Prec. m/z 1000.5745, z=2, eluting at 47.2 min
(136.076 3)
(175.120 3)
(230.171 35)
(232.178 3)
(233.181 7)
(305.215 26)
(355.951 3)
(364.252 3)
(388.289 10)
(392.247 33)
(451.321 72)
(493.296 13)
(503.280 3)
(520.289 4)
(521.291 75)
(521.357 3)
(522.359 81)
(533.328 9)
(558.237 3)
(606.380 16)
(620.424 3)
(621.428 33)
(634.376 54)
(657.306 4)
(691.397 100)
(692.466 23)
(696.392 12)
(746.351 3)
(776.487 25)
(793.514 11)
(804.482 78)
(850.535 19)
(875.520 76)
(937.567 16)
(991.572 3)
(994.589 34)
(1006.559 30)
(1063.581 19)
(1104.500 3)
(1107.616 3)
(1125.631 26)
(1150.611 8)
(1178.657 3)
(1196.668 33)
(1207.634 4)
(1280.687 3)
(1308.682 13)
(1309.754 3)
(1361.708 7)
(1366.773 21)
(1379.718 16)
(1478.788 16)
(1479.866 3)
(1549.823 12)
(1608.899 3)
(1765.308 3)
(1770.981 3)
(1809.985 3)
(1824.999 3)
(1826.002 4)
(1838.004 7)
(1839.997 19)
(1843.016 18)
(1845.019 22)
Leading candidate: [TMTpro]-SEIGIAMGSGTAVAK[TMTpro] [very high, 99%]
Molecular formula: C74[13C]14H152N18[15N]4O27S; Monoisotopic mass: 1999.1269 Da; Explained intensity: 84%; Backbone bonds with an ion: 14 of 14; From protein: Sarcoplasmic/endoplasmic reticulum calcium ATPase 2 (Atp2a2, O55143); Protein positions: 713-727; Measured neutral mass: 1999.134 Da; Residues the ladder does not order: none
Identified fragments: intact tag = 305.22 | a1+ = 364.25 | b1+ = 392.25 | y1+ = 451.32 | a2+ = 493.30 | b2-H2O+ = 503.28 | b2+ = 521.29 | y2+ = 522.36 | a3+ = 606.38 | y3+ = 621.43 | b3+ = 634.38 | b4+ = 691.40 | y4+ = 692.47 | y5-NH3+ = 776.49 | y5+ = 793.51 | b5+ = 804.48 | y6+ = 850.54 | b6+ = 875.52 | y7+ = 937.57 | precursor-H2O++ = 991.57 | y8+ = 994.59 | b7+ = 1006.56 | b8+ = 1063.58 | y9-H2O+ = 1107.62 | y9+ = 1125.63 | b9+ = 1150.61 | y10-H2O+ = 1178.66 | y10+ = 1196.67 | b10+ = 1207.63 | a11+ = 1280.69 | b11+ = 1308.68 | y11+ = 1309.75 | b12-H2O+ = 1361.71 | y12+ = 1366.77 | b12+ = 1379.72 | b13+ = 1478.79 | y13+ = 1479.87 | b14+ = 1549.82 | y14+ = 1608.90

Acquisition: The sample was prepared from Mus musculus. Digestion of the proteins employed trypsin. MS instrument: Q Exactive HF | fragmentation: HCD.